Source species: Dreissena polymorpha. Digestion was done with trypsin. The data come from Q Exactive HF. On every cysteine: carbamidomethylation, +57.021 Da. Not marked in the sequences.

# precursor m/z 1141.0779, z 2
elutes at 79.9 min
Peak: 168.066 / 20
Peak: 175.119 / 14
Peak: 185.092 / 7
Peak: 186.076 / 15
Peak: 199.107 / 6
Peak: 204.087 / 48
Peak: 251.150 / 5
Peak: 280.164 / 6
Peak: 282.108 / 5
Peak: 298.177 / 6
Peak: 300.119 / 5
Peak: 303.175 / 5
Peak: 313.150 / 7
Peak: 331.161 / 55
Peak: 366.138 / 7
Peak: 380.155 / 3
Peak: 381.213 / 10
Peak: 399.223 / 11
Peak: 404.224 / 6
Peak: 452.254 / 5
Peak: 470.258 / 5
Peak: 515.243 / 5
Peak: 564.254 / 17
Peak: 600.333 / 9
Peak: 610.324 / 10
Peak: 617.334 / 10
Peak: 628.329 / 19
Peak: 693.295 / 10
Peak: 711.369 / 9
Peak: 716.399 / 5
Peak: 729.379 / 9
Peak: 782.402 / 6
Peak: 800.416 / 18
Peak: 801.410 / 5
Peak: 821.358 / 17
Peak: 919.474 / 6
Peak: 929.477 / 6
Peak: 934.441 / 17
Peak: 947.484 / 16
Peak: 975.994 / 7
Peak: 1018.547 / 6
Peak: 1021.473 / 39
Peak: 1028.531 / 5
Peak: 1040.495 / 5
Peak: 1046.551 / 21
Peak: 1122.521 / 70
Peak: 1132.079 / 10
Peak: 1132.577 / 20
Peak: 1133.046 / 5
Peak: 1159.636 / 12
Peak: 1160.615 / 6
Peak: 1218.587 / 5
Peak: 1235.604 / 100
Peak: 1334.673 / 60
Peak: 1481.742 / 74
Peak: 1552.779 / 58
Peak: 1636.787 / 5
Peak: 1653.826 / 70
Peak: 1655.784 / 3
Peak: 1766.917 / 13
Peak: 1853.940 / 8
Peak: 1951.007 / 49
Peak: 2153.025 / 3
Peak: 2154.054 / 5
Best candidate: KSDPSLTAFVLTSLQECTQR
How sure: 0.99
Chemical formula: C97H161N27O34S; Monoisotopic mass: 2280.1420 Da; Error: -0.3 ppm; Explained intensity: 84%; Residues the ladder does not order: K1-D3
Ion assignments: 1235.604 y(10)+; 1481.742 y(12)+; 1653.826 y(14)+; 1122.521 y(9)+; 1334.673 y(11)+; 1552.779 y(13)+; 331.161 b(3)+; 1951.007 y(17)+; 1021.473 y(8)+; 1046.551 b(10)+; 1132.577 prec-H2O++ isotope; 628.329 b(6)+; 800.416 b(8)+; 821.358 y(6)+; 934.441 y(7)+; 564.254 y(4)+; 947.484 b(9)+; 175.119 y(1)+; 1766.917 y(15)+; 1159.636 b(11)+; 399.223 internal-PSLT; 1132.079 prec-H2O++; 693.295 y(5)+; 610.324 b(6)-H2O+; 729.379 b(7)+; 711.369 b(7)-H2O+; 600.333 a(6)+; 1853.940 y(16)+; 975.994 y(17)++; 185.092 internal-PS; 313.150 b(3)-H2O+; 782.402 b(8)-H2O+; 298.177 internal-PSL; 199.107 b(2)-NH3+; 929.477 b(9)-H2O+; 404.224 y(3)+; 280.164 internal-PSL-H2O; 470.258 internal-PSLTA; 303.175 y(2)+; 1218.587 y(10)-NH3+; 282.108 internal-SDP-H2O; 1636.787 y(14)-NH3+; 300.119 internal-SDP; 515.243 b(5)+